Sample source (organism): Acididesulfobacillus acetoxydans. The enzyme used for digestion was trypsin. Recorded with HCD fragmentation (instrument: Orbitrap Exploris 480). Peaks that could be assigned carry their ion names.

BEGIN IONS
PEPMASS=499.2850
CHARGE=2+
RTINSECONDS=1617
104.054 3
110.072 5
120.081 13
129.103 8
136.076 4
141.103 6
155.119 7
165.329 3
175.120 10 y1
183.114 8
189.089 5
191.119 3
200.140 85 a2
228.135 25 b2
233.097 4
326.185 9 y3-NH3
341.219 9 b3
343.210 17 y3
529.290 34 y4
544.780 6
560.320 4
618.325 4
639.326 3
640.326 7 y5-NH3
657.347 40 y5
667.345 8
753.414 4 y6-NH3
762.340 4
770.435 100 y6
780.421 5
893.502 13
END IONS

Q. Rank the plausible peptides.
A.
  NILQWPAR [0.99]

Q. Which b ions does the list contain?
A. b2 and b3.

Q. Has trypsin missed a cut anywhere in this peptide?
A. None.

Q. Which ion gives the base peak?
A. You are looking at y6 at m/z 770.435, which corresponds to the last 6 residues (LQWPAR), charge 1+.

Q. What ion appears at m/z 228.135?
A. m/z 228.135, ion b2, the first 2 residues (NI), charge 1+.